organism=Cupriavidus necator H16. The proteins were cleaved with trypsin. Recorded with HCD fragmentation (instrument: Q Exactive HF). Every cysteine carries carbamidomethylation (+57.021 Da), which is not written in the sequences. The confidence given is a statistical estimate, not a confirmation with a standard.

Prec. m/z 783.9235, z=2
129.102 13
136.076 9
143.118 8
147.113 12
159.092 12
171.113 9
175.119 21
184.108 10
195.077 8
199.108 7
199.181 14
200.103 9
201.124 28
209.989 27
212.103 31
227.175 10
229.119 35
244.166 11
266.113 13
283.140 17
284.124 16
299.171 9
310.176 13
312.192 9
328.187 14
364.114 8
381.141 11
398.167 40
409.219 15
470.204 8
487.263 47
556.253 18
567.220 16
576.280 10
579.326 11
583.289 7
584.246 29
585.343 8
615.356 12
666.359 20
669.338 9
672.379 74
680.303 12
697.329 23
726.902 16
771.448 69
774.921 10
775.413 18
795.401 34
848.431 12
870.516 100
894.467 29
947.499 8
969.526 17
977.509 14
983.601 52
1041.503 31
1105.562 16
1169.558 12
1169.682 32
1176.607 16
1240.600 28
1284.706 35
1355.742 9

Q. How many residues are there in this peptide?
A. The peptide is 14 residues long.

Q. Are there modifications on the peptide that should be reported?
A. No, none.

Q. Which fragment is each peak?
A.
ion	m/z
y1+	175.12
y4+	487.26
y5+	615.36
y6+	672.38
y7+	771.45
y8+	870.52
y9+	983.60
y10+	1169.68
y10++	585.34
y11+	1284.71
y12+	1355.74
y13++	726.90
b2+	212.10
b3+	283.14
b4+	398.17
b5+	584.25
b6+	697.33
b2-NH3+	195.08
b3-NH3+	266.11
b4-NH3+	381.14
b5-NH3+	567.22
b6-NH3+	680.30
a2+	184.11
a5+	556.25
a6+	669.34
prec-H2O++	774.92
prec-NH3++	775.41
PAD internal	284.12
PADW internal	470.20
PADWI internal	583.29
immonium W	159.09

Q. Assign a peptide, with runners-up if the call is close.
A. NPADWIVVGKPQSR, confident, 99%

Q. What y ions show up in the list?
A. y1, y4, y5, y6, y7, y8, y9, y10, y11, y12 and y13.